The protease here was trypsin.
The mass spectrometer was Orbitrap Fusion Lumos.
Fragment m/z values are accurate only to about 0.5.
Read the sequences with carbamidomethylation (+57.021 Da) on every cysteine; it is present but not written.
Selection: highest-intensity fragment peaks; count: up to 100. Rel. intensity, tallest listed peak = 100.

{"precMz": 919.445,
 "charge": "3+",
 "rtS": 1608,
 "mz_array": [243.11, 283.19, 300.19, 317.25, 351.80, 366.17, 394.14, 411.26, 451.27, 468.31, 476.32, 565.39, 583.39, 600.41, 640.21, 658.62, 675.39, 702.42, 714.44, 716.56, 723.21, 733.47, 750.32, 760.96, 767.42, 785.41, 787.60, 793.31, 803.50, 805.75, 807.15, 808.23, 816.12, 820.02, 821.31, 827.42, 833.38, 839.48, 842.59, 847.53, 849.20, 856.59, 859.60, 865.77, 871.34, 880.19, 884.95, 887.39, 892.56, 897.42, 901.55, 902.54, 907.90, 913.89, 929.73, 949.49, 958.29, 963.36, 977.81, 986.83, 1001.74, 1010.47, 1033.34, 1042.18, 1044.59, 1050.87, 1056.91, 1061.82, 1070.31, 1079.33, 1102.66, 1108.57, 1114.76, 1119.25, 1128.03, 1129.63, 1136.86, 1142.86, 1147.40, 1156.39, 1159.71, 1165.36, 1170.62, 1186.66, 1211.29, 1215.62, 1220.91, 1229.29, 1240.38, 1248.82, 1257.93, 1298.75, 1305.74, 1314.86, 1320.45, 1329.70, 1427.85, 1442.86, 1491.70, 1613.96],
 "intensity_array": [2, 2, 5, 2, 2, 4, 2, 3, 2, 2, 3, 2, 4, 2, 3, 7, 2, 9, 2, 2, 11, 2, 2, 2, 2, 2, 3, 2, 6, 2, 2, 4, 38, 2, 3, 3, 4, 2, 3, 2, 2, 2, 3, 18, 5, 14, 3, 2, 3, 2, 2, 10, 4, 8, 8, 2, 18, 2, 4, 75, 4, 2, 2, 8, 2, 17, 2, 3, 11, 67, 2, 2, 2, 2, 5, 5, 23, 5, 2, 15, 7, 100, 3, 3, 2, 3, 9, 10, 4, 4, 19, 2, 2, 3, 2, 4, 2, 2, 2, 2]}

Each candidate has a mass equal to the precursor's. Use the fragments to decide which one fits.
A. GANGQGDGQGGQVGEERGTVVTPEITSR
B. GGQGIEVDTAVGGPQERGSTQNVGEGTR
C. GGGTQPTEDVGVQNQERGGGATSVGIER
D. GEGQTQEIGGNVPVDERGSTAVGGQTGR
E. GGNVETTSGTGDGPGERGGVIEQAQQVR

Choice A (GANGQGDGQGGQVGEERGTVVTPEITSR). b and y ions matched in the spectrum: 31 for A, 8 for B, 7 for C, 3 for D and 5 for E.

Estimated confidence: high
What each peak is:
476.32 y4
702.42 y6
803.50 y7
902.54 y8
1001.74 y9
1102.66 y10
1159.71 y11
723.21 y13(2+)
787.60 y14(2+)
816.12 y15(2+)
865.77 y16(2+)
929.73 y17(2+)
958.29 y18(2+)
986.83 y19(2+)
1050.87 y20(2+)
1079.33 y21(2+)
1136.86 y22(2+)
1165.36 y23(2+)
1229.29 y24(2+)
1257.93 y25(2+)
1314.86 y26(2+)
243.11 b3
300.19 b4
785.41 b9
1427.85 y13-NH3
1070.31 y21-H2O(2+)
1156.39 y23-H2O(2+)
411.26 b5-NH3
640.21 b8-NH3
1108.57 b13-H2O
913.89 precursor-H2O(3+)